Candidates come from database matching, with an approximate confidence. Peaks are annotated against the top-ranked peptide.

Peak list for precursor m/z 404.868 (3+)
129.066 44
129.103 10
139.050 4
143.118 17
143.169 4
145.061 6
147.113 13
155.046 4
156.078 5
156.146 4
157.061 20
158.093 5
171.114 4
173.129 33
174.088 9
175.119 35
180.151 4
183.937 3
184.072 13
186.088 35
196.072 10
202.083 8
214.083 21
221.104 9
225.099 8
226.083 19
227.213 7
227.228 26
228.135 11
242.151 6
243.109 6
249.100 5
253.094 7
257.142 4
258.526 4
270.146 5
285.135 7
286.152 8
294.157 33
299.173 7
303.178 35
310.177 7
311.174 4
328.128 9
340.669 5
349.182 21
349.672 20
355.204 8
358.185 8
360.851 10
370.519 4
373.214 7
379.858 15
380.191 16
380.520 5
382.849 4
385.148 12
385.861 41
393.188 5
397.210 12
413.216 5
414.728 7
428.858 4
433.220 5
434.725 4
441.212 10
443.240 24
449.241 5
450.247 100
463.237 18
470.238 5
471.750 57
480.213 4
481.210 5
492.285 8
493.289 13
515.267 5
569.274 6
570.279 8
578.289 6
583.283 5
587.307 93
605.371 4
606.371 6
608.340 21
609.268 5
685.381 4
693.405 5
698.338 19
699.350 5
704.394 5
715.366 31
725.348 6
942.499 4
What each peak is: [(175.119, "y(1)"), (303.178, "y(2)"), (450.247, "y(3)"), (587.307, "y(4)"), (294.157, "y(4)^2"), (715.366, "y(5)"), (358.185, "y(5)^2"), (414.728, "y(6)^2"), (443.240, "y(7)^2"), (942.499, "y(8)"), (471.750, "y(8)^2"), (515.267, "y(9)^2"), (578.289, "y(11)^2"), (385.861, "y(11)^3"), (184.072, "b(3)"), (328.128, "b(5)"), (385.148, "b(6)"), (158.093, "y(1)-17"), (286.152, "y(2)-17"), (433.220, "y(3)-17"), (570.279, "y(4)-17"), (698.338, "y(5)-17"), (349.672, "y(5)-17^2"), (434.725, "y(7)-17^2"), (463.237, "y(8)-17^2"), (253.094, "b(4)-18"), (609.268, "b(8)-17"), (156.078, "a(3)"), (129.066, "int(S(-h2o)S-28)"), (139.050, "int(S(-h2o)S-18)"), (143.118, "int(GL-28)"), (145.061, "int(SG)"), (157.061, "int(S(-h2o)S)"), (171.114, "int(GL)"), (196.072, "int(GS(-h2o)S-18)"), (202.083, "int(SGG)"), (214.083, "int(GS(-h2o)S)"), (228.135, "int(GGL)"), (242.151, "int(LQ)"), (257.142, "int(HF-28)"), (285.135, "int(HF)"), (299.173, "int(GLQ)")]
Possible sequences: {"GGS(-h2o)SGGLQHFQR": 0.55, "GGSS(-h2o)GGLQHFQR": 0.30}
Too few site-determining ions to place the modification firmly.
Protein's organism: Danio rerio

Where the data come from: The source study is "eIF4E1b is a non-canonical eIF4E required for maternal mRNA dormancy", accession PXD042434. The sample originates from Danio rerio. The study asks how the germline-specific cap-binding protein eIF4E1b stores and represses maternal mRNAs in zebrafish. Interaction partners were identified by anti-GFP immunoprecipitation with mass spectrometry from oocytes and embryos expressing GFP-tagged eIF4E1b or eIF4E1c, with wild-type lysates as bead controls. TMT proteomics of embryo stages and proteomics of mutant gonads were also performed. The digestion used trypsin. Fragmentation by HCD.